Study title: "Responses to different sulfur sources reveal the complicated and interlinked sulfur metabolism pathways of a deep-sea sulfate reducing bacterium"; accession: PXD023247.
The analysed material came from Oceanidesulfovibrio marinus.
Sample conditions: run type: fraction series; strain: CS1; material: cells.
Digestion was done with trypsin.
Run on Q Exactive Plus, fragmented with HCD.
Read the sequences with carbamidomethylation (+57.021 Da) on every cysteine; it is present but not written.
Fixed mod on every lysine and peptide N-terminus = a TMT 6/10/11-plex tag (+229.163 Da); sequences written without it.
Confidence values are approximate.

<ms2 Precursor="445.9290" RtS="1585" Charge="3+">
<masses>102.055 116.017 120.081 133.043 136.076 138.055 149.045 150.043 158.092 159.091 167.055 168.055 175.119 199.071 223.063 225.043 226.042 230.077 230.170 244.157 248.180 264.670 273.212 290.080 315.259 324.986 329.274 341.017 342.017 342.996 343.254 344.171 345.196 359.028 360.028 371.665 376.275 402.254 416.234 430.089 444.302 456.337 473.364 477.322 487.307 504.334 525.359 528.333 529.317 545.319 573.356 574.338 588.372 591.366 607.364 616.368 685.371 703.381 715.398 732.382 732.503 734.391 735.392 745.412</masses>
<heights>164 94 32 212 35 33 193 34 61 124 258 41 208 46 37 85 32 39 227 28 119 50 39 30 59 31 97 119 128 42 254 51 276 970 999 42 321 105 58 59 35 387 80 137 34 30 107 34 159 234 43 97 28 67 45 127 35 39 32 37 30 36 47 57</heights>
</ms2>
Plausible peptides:
  ILCENTK, confident
Mods: only the fixed ones
Calculated mass: 1334.7634 Da
Precursor mass error: +1.3 ppm
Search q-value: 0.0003
Neutral mass: 1334.765 Da
Peaks accounted for:
immonium E	102.055
immonium C(cam)	133.043
intact tag	230.170
a1	315.259
b1	343.254
y1	376.275
b2	456.337
y2	477.322
y3-H2O	573.356
y3-NH3	574.338
a3	588.372
y3	591.366
b3	616.368
y4-NH3	703.381
b4	745.412